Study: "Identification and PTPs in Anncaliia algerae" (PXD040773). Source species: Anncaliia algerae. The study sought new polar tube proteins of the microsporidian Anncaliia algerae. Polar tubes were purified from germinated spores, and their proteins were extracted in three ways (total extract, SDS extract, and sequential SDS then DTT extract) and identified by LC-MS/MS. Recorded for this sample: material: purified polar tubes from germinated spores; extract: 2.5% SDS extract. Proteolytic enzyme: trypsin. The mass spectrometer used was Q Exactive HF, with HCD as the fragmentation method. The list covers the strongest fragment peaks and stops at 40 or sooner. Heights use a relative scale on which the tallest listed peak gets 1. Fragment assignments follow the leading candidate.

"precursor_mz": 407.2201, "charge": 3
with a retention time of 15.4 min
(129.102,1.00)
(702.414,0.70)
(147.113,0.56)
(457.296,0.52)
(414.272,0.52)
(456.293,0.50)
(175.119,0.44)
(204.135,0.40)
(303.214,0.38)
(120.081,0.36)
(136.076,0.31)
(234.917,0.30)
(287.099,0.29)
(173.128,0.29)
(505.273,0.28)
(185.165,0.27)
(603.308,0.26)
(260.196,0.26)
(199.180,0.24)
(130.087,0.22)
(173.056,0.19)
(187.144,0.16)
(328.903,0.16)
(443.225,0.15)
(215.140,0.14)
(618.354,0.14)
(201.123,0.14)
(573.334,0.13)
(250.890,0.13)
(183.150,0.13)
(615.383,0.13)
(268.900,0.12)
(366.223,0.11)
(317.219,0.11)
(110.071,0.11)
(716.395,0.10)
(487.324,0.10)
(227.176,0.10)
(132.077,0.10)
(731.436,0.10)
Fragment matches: y1 at 175.119 | y2 at 303.214 | y6++ at 366.223 | y4 at 505.273 | y5 at 618.354 | y6 at 731.436
Plausible peptides:
#1 NC[Carbamidomethyl]TLLISDKR	very likely, 90%
Formula: C50H90N16O17S; Calculated mass: 1218.6391 Da; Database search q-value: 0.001; Taxon: Anncaliia algerae; Precursor neutral mass: 1218.638 Da